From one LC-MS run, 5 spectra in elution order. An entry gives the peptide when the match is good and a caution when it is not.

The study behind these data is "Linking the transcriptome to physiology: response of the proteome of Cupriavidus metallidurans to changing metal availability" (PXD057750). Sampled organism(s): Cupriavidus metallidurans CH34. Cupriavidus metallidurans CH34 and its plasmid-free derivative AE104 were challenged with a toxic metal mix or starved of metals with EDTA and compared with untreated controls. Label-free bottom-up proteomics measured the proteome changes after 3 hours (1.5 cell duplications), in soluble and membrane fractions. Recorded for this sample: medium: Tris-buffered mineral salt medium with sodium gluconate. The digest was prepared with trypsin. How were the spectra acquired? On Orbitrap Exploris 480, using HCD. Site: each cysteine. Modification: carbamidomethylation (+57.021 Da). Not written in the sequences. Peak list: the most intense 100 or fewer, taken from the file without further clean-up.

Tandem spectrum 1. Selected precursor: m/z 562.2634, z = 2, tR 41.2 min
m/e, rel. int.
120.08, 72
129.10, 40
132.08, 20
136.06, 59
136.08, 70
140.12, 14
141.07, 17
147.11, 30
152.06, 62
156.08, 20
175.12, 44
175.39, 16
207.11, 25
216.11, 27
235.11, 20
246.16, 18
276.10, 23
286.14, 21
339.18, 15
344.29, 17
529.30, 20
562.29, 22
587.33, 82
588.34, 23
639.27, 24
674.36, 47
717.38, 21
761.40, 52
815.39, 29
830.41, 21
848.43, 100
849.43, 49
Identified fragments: 175.12 -> y1 +R, 587.33 -> y4 +PLW[Oxidation], 674.36 -> y5 +S, 761.40 -> y6 +S, 848.43 -> y7 +S, 276.10 -> b3 +AGM[Oxidation], 588.34 -> y4 M+1, 849.43 -> y7 M+1
Sequence: AGM[Oxidation]SSSPLW[Oxidation]R
Est. probability: 0.70

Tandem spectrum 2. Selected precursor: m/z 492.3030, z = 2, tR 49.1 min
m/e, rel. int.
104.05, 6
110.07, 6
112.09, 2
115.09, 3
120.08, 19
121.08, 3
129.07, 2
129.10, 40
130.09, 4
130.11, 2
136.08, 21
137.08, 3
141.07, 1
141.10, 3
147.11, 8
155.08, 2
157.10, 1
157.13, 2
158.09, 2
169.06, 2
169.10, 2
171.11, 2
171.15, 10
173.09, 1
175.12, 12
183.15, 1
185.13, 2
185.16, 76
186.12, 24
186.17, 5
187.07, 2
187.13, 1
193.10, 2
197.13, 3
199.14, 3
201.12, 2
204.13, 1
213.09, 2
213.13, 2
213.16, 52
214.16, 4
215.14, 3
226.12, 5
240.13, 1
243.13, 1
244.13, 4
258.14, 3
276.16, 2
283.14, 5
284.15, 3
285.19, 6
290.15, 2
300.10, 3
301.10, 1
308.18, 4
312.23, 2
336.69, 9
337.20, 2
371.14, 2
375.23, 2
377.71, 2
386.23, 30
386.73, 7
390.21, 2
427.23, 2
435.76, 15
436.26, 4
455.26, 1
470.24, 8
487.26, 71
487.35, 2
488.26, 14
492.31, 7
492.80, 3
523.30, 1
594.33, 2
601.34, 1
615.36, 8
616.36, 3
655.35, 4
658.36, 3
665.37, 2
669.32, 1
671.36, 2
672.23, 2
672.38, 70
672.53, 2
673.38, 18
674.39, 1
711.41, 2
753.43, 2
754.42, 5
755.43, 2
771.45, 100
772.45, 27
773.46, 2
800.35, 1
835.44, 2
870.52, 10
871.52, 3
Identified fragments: 175.12 -> y1 +R, 390.21 -> y3 +QS, 487.26 -> y4 +P, 244.13 -> y4²⁺, 615.36 -> y5 +K, 308.18 -> y5²⁺, 672.38 -> y6 +G, 336.69 -> y6²⁺, 771.45 -> y7 +V, 386.23 -> y7²⁺, 870.52 -> y8 +V, 435.76 -> y8²⁺, 213.16 -> b2 +IV, 312.23 -> b3 +V, 158.09 -> y1-NH3, 470.24 -> y4-NH3, 655.35 -> y6-NH3, 753.43 -> y7-H2O, 754.42 -> y7-NH3, 377.71 -> y7-NH3²⁺, 185.16 -> a2, 129.10 -> int(VG-CO), 157.10 -> int(VG), 171.15 -> int(VV-CO), 186.12 -> int(GK), 199.14 -> int(VV), 226.12 -> int(PQ), 285.19 -> int(VGK), 112.09 -> imm(R-NH3), 130.11 -> int(VG-CO) M+1, 186.17 -> a2 M+1, 187.13 -> int(GK) M+1, 214.16 -> b2 M+1, 337.20 -> y6²⁺ M+1, 386.73 -> y7²⁺ M+1, 436.26 -> y8²⁺ M+1, 488.26 -> y4 M+1, 616.36 -> y5 M+1, 673.38 -> y6 M+1, 674.39 -> y6 M+2, 755.43 -> y7-NH3 M+1, 772.45 -> y7 M+1, 773.46 -> y7 M+2, 871.52 -> y8 M+1
Sequence: IVVGKPQSR
Est. probability: 0.99
Formula: C43H78N14O12
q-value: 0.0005
Taxon: Cupriavidus metallidurans
Termini: one end was not made by the enzyme
Residues the ladder does not order: Q7-S8

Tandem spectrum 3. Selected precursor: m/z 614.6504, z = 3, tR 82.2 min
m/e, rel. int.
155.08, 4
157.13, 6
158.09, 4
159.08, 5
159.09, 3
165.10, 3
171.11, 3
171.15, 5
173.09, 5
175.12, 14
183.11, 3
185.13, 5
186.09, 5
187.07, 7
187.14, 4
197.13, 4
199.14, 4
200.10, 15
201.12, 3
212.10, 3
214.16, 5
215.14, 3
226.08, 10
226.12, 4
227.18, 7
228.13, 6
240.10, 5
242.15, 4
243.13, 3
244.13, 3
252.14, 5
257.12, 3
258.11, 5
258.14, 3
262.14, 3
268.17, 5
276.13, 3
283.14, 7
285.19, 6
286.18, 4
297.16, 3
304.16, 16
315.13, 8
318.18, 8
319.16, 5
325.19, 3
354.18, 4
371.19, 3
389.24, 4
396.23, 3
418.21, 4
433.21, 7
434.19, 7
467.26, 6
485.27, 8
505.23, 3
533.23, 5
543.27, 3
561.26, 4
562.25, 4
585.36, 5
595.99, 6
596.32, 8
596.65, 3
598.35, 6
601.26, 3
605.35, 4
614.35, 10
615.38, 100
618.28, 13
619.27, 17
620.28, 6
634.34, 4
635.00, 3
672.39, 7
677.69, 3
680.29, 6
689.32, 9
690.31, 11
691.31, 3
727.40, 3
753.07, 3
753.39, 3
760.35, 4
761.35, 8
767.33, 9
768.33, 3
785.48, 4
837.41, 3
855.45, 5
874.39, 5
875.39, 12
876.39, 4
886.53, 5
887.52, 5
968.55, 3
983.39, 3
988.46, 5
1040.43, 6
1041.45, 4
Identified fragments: 318.18 -> y3 +GNK, 433.21 -> y4 +N[Deamidated], 561.26 -> y6 +GA, 618.28 -> y7 +G, 689.32 -> y8 +A, 760.35 -> y9 +A, 874.39 -> y10 +N, 200.10 -> b3 +AGA, 485.27 -> b6 +LTA, 598.35 -> b7 +I, 727.40 -> b8 +E, 855.45 -> b9 +Q, 968.55 -> b10 +I, 244.13 -> y2-NH3, 601.26 -> y7-NH3, 396.23 -> b5-H2O, 467.26 -> b6-H2O, 186.09 -> int(AGG), 242.15 -> int(GAL), 257.12 -> int(NAA), 268.17 -> int(ALT-H2O), 286.18 -> int(ALT), 371.19 -> int(IEQ)
Sequence: AGALTAIEQINAAGGAN[Deamidated]GNK
Est. probability: 0.70
Other candidates: AGALTAIEQINAAGGANGN[Deamidated]K, probability 0.25
Too few site-determining ions to place the modification firmly.
Taxon: Cupriavidus metallidurans

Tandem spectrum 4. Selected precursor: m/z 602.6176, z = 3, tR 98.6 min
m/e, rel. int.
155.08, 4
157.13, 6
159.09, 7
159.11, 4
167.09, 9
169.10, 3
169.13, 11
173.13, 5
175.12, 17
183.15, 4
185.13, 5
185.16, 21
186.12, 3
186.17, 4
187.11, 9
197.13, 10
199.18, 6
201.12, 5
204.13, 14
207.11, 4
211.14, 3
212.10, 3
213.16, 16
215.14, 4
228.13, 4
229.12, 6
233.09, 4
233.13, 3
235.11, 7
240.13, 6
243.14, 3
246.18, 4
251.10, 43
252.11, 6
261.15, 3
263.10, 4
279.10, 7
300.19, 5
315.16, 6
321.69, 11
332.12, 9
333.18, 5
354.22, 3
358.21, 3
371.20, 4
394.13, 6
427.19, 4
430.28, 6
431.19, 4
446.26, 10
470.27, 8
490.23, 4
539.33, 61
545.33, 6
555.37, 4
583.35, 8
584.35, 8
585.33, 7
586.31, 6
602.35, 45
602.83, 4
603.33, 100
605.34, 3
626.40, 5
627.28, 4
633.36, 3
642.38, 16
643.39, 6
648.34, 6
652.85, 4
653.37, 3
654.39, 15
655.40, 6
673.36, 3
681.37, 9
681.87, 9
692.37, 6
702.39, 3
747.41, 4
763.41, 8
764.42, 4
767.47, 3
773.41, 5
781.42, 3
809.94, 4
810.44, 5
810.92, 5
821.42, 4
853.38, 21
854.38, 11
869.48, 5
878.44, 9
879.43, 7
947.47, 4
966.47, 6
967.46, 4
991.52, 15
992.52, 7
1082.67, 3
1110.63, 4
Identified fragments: 261.15 -> y2 +NK, 490.23 -> y4 +N[Deamidated]N, 627.28 -> y5 +H, 853.38 -> y7 +PE, 427.19 -> y7²⁺, 966.47 -> y8 +L, 279.10 -> b2 +DY, 394.13 -> b3 +D, 251.10 -> a2, 252.11 -> a2 M+1, 854.38 -> y7 M+1
Sequence: DYDFSVLLPEHN[Deamidated]NNK
Est. probability: 0.45
Other candidates: DYDFSVLLPEHNN[Deamidated]NK, probability 0.25; DYDFSVLLPEHNNN[Deamidated]K, probability 0.05
Too few site-determining ions to place the modification firmly.

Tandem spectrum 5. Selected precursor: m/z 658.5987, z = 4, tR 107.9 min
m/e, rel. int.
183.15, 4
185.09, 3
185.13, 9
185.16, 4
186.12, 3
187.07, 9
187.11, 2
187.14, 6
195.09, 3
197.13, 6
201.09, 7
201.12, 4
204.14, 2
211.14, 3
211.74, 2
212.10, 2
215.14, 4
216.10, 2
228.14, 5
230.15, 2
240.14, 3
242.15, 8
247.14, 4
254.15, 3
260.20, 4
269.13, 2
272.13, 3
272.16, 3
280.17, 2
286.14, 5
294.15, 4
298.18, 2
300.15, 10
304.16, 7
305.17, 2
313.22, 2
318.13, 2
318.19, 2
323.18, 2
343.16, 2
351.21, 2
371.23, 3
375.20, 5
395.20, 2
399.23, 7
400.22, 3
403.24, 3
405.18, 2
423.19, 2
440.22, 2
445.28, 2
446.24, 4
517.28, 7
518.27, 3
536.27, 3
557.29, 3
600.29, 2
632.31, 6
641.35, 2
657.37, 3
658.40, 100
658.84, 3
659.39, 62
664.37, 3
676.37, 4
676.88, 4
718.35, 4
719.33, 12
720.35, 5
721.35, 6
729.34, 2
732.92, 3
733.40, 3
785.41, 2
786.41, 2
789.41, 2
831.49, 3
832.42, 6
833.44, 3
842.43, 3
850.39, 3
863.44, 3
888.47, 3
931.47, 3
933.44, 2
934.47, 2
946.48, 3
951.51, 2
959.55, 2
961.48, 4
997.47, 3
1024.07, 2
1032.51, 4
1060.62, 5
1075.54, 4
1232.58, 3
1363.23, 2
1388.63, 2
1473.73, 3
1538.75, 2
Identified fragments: 294.15 -> y2 +M[Oxidation]K, 423.19 -> y3 +E, 536.27 -> y4 +L, 721.35 -> y6 +GQ, 850.39 -> y7 +E, 997.47 -> y8 +F, 185.13 -> b2 +LA, 242.15 -> b3 +G, 230.15 -> y2-CH4SO, 405.18 -> y3-H2O, 518.27 -> y4-H2O, 1473.73 -> y13-CH4SO
Sequence: LAGVFVAIGHKPNTDLFEGQLEM[Oxidation]K via the M+1 peak
Est. probability: 0.90
Formula: C119H188N30O35S
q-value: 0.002
Taxon: Cupriavidus metallidurans
Residues the ladder does not order: L1-A2, V4-L16, G19-Q20, M23-K24